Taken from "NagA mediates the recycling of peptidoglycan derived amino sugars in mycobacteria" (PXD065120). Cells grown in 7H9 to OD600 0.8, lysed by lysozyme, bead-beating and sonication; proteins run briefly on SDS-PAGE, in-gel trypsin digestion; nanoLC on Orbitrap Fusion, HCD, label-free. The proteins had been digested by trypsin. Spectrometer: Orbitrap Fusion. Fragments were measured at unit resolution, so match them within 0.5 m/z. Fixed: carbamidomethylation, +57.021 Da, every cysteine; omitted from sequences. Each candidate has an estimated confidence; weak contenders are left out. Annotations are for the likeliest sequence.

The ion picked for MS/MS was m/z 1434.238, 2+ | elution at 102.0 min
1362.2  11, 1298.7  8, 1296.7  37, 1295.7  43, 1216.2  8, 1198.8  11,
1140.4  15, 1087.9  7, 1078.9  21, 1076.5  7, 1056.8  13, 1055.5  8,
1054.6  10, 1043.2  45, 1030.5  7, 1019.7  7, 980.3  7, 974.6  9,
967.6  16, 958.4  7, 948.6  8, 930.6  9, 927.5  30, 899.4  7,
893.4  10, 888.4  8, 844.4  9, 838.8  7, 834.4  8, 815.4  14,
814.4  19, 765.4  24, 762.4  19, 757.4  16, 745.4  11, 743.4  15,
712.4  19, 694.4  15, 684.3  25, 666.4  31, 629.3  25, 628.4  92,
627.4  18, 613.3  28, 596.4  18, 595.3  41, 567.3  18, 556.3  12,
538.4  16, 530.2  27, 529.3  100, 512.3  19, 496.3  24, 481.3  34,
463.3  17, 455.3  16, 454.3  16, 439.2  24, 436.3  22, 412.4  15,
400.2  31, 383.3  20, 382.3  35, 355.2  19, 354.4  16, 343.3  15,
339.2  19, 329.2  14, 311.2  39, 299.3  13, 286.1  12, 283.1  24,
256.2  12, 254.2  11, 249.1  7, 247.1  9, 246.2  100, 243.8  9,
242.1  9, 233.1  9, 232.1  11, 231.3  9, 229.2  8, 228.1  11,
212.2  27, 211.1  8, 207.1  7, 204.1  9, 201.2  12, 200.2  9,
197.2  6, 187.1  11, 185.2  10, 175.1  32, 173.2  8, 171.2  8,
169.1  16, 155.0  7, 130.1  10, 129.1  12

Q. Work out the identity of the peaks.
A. 246.2 -> y2+; 529.3 -> y5+; 628.4 -> y6+; 1043.2 -> y21++; 1295.7 -> y13+; 595.3 -> b8-H2O+; 311.2 -> b4-H2O+; 1296.7 -> y13+ 13C; 382.3 -> b5-H2O+; 481.3 -> b6-H2O+; 175.1 -> y1+; 400.2 -> b5+; 927.5 -> y9+; 613.3 -> b8+; 530.2 -> y5+ 13C; 212.2 -> b3-H2O+; 629.3 -> y6+ 13C; 765.4 -> b10-H2O+; 814.4 -> y8+; 712.4 -> b9+; 512.3 -> y5-NH3+; 596.4 -> b8-H2O+ 13C; 694.4 -> b9-H2O+; 743.4 -> y7+; 329.2 -> b4+; 129.1 -> b2+; 556.3 -> b7+; 228.1 -> y2-H2O+

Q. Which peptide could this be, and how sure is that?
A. GATVAVGGVAPGGPGNFYPATVLADVPADAR
Reliability: very high, 99%

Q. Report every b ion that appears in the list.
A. b2, b4, b5, b7, b8 and b9.

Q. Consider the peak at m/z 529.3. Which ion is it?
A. m/z 529.3 is identified as y5+, representing the last 5 residues (PADAR), charge 1+.